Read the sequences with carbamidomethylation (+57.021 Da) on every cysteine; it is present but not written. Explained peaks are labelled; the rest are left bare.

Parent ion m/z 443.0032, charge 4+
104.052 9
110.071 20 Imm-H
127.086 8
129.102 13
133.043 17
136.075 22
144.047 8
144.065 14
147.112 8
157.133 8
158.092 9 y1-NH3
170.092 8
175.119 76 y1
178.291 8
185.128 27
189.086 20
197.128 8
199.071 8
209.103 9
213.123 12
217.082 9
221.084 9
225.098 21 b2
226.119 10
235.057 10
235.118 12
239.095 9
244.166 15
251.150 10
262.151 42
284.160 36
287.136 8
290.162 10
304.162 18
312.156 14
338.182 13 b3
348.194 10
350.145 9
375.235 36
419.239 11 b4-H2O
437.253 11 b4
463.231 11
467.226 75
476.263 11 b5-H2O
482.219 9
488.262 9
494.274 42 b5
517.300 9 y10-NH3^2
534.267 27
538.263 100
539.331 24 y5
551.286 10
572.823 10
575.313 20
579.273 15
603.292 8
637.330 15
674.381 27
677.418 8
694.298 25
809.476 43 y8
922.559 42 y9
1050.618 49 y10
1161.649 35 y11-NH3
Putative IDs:
  HSLVGPQQLGGRPAPVR (0.50)
  HSLVGPQQIGGRPAPVR (0.50)
Neutral mass: 1767.984 Da

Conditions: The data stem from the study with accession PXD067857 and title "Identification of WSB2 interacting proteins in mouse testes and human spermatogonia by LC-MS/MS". Species listed for the study: Homo sapiens and Mus musculus. Conditions of this sample: material: spermatogonia cell line lysate; treatment: anti-WSB2 pull-down. Protease used: trypsin. MS instrument: Orbitrap Fusion Lumos. The peak lists were processed by MaxQuant, which moves fragments of known charge to their 1+ m/z.